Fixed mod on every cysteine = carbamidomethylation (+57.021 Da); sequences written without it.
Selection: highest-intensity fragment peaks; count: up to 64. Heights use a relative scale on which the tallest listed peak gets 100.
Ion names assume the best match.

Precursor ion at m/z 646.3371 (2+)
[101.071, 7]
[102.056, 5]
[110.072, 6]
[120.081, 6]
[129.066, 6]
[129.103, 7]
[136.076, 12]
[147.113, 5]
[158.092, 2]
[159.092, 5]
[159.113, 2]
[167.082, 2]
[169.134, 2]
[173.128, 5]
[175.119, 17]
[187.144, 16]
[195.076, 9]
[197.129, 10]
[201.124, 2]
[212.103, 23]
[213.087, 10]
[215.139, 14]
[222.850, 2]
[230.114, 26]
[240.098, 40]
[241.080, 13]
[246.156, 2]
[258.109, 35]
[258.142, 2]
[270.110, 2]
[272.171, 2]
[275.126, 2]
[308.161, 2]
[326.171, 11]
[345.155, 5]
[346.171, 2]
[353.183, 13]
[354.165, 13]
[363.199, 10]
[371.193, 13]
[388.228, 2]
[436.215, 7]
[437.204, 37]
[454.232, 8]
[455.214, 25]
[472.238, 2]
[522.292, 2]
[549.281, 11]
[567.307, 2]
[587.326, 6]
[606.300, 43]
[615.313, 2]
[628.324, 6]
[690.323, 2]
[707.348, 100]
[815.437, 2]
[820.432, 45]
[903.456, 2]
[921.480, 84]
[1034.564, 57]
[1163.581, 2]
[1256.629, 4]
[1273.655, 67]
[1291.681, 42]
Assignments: y1 +R (175.119), y3 +ST (363.199), y4 +W (549.281), y5 +G (606.300), y6 +T (707.348), y7 +I (820.432), y8 +T (921.480), y9 +I (1034.564), b2 +QE (258.109), b3 +I (371.193), b4 +T (472.238), y1-NH3 (158.092), y3-NH3 (346.171), y6-NH3 (690.323), b2-H2O (240.098), b2-NH3 (241.080), b3-H2O (353.183), b3-NH3 (354.165), b4-H2O (454.232), b4-NH3 (455.214), a1 (101.071), a2 (230.114), internal IT-CO (187.144), internal IT-H2O (197.129), internal IT (215.139), internal TGW (345.155), imm E (102.056), imm W (159.092)
Proposed sequence: QEITITGWSTR (0.99)
Mods: none
Monoisotopic mass: 1290.6568 Da
Precursor error: +2.2 ppm
Bond coverage: 8 of 10
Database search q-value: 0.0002
Protein match: Mandelate racemase/muconate lactonizing enzyme C-terminal domain-containing protein (BJF96_g3014, A0A2J8F7A9)
Neutral mass: 1290.660 Da
Specificity: one end was not made by the enzyme
Order taken from the database: Q1-E2, S9-T10

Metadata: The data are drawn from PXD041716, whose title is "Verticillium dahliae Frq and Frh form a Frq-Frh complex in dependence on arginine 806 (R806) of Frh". The sample analysed here came from Verticillium dahliae JR2. The sample: strain: JR2; material: mycelium; medium: simulated xylem medium; time: 2 days; extract: GFP pull-down eluate. The peptides result from digestion with trypsin. Spectra from Q Exactive HF. The peak lists were processed by MaxQuant, which moves fragments of known charge to their 1+ m/z.